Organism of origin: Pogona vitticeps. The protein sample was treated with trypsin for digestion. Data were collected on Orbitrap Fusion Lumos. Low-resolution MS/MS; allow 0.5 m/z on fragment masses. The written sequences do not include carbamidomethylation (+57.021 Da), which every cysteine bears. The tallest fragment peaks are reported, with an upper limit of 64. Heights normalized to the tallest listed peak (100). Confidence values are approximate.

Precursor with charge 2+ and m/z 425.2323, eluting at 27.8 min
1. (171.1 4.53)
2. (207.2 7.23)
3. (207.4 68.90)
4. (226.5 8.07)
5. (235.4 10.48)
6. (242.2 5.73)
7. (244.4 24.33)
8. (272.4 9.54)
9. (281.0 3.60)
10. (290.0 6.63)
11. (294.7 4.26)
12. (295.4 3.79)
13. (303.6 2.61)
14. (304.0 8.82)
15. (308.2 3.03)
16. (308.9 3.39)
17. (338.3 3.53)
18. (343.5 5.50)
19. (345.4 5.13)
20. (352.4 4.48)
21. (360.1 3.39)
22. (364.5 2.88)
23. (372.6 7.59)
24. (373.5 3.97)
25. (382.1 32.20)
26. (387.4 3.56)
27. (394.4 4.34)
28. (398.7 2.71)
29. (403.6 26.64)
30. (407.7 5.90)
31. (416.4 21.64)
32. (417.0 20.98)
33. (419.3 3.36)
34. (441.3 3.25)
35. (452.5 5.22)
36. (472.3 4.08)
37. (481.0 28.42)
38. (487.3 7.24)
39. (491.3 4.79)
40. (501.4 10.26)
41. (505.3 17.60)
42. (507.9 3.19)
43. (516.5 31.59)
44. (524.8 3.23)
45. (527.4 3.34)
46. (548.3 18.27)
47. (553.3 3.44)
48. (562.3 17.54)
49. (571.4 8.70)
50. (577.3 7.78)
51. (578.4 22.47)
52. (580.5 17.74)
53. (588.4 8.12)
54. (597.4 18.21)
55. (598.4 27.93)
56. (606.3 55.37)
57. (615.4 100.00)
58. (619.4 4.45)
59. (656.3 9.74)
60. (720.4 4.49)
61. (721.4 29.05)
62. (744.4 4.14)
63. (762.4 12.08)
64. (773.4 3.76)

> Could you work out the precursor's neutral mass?
(m/z − 1.00728) × 2 = 848.450 Da.

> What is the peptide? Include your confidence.
SFNRTPK (confidence 0.99)

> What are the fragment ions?
| m/z | ion |
|---|---|
| 345.4 | y3 |
| 501.4 | y4 |
| 615.4 | y5 |
| 308.2 | y5++ |
| 762.4 | y6 |
| 382.1 | y6++ |
| 505.3 | b4 |
| 606.3 | b5 |
| 597.4 | y5-H2O |
| 598.4 | y5-NH3 |
| 744.4 | y6-H2O |
| 487.3 | b4-H2O |
| 588.4 | b5-H2O |
| 207.2 | a2 |
| 578.4 | a5 |
| 416.4 | parent-H2O++ |

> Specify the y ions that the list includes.
y3, y4, y5 and y6.